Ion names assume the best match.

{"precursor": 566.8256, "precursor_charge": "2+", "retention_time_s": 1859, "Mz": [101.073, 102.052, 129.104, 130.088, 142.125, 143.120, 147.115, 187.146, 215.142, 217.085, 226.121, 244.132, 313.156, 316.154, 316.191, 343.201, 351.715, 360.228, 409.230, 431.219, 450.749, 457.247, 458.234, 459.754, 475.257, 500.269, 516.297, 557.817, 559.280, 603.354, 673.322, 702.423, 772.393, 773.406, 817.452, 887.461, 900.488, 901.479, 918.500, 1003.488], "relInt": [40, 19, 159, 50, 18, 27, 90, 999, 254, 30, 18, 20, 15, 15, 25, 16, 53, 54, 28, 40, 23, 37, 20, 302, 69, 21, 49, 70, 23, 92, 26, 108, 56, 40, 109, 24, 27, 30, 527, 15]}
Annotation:
129.104	y1-H2O
130.088	y1-NH3
147.115	y1
187.146	a2
215.142	b2
217.085	int. TD
244.132	int. KD
316.154	int. TDV
316.191	b3
343.201	y3-NH3
351.715	y6^2
360.228	y3
409.230	y7^2
431.219	b4
450.749	y8-H2O^2
457.247	y4-H2O
458.234	y4-NH3
459.754	y8^2
475.257	y4
516.297	y9^2
557.817	p-H2O^2
603.354	y5
702.423	y6
773.406	b7
817.452	y7
887.461	b8
900.488	y8-H2O
901.479	y8-NH3
918.500	y8
Leading candidate: TITDVKDNVK (confidence 90%)
Modified residues: none | Molecular formula: C48H85N13O18 | Theoretical neutral mass: 1131.6136 Da | Bonds covered: 9 of 9 | Precursor neutral mass: 1131.637 Da

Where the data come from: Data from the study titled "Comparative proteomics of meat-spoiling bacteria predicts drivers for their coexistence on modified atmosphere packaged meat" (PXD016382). Conditions of this sample: material: bacterial cells; medium: meat simulation medium; time: exponential growth phase. The proteins had been digested by trypsin. Precursors were fragmented using HCD; instrument: Q Exactive HF-X.